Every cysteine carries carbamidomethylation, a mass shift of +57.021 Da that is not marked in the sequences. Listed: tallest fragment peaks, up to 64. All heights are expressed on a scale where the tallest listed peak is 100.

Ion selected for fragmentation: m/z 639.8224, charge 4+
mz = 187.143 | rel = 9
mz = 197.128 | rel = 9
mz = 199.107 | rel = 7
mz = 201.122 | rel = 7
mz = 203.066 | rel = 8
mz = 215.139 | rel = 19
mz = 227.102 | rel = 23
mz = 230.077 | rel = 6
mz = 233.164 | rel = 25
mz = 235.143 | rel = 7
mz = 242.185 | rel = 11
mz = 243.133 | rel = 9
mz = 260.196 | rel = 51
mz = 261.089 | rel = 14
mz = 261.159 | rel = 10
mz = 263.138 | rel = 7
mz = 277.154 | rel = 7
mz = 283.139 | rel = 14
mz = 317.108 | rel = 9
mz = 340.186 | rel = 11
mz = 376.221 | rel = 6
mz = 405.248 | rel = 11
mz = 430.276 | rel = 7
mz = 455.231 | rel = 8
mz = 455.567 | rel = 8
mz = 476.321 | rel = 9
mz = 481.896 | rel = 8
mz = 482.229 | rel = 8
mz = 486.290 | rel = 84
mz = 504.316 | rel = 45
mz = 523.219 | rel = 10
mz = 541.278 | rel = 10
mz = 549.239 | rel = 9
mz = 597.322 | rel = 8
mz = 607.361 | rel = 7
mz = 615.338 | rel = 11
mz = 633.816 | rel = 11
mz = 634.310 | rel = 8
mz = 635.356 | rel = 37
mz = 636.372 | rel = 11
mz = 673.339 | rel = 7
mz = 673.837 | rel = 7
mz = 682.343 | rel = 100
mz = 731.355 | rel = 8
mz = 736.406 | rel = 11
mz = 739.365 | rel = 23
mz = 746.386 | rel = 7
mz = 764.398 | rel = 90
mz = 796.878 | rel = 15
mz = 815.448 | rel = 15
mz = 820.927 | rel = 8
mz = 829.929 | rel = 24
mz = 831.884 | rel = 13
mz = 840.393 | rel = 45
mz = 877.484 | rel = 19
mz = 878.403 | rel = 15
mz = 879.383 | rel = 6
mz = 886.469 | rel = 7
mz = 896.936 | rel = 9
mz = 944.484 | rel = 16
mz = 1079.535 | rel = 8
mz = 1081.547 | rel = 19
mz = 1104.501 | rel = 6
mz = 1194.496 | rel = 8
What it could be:
1. KLYVMEISDNPGQHESLEPELK 0.99
Molecular formula: C112H178N28O38S
Precursor error: +1.1 ppm
Explained intensity: 83%
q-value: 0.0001
Neutral mass: 2555.260 Da
Residues the ladder does not order: K1-L2, G12-Q13, S16-L17, P19-E20, L21-K22
Fragment annotation:
ion	m/z
internal EP-28	199.107
internal IS	201.122
internal SD	203.066
internal EI-28	215.139
internal EP	227.102
internal DN	230.077
internal YV-28	235.143
b2	242.185
internal EI	243.133
y2	260.196
internal ME	261.089
internal YV	263.138
internal LY	277.154
internal PGQ	283.139
internal SDN	317.108
internal LEP	340.186
internal LYV	376.221
b3	405.248
y12^3	455.231
y12^3 13C	455.567
a4	476.321
y4	486.290
b4	504.316
internal YVME	523.219
y9^2	541.278
internal PGQHE	549.239
y5-18	597.322
a5	607.361
y5	615.338
y11^2	633.816
b5	635.356
y12-18^2	673.339
y12-17^2	673.837
y12^2	682.343
a6	736.406
y13^2	739.365
b6-18	746.386
b6	764.398
y14^2	796.878
y7	815.448
y15-17^2	831.884
y15^2	840.393
b7	877.484
y16^2	896.936
y8	944.484
b9	1079.535
y9	1081.547

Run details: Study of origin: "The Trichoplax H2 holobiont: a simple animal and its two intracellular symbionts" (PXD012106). The sample material stems from Trichoplax sp. H2. The sample: material: whole animals. Protease used: trypsin. Note that the data were acquired on Q Exactive with HCD fragmentation.